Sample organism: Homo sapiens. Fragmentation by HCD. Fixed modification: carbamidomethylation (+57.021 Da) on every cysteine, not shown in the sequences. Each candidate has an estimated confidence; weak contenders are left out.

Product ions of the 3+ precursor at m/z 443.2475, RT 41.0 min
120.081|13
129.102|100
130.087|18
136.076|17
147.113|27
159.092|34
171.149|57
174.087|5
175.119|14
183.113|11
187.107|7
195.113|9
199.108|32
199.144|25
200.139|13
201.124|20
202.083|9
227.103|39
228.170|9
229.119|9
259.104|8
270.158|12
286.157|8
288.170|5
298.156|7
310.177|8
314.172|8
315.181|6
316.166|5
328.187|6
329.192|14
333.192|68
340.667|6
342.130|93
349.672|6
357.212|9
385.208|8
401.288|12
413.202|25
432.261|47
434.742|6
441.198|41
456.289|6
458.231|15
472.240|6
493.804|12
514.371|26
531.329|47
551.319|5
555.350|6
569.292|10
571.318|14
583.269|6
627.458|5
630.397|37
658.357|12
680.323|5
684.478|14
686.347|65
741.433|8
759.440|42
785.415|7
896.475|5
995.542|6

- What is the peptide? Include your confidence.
  PEDVKEVVVWK
Confidence in the match: near certain, 99%
Alternative assignments: nothing close

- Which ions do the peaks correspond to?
  m/z 129.102: y1-18
m/z 130.087: y1-17
m/z 147.113: y1
m/z 159.092: imm(W)
m/z 171.149: int(VV-28)
m/z 199.108: a2
m/z 199.144: int(VV)
m/z 201.124: int(EV-28)
m/z 227.103: b2
m/z 228.170: int(VK)
m/z 229.119: int(EV)
m/z 286.157: int(VW)
m/z 310.177: int(EVV-18)
m/z 315.181: y2-18
m/z 316.166: y2-17
m/z 328.187: int(EVV)
m/z 333.192: y2
m/z 340.667: b6-18^2
m/z 342.130: b3
m/z 349.672: b6^2
m/z 357.212: int(VKE)
m/z 413.202: a4
m/z 432.261: y3
m/z 441.198: b4
m/z 472.240: int(EDVK)
m/z 493.804: y8^2
m/z 531.329: y4
m/z 551.319: y9^2
m/z 569.292: b5
m/z 630.397: y5
m/z 680.323: b6-18
m/z 741.433: y6-18
m/z 759.440: y6
m/z 896.475: b8
m/z 995.542: b9

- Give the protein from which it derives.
  Sorting nexin-15 (SNX15, Q9NRS6), residues 40 to 50.

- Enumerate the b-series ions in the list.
  b2, b3, b4, b5, b6, b8 and b9.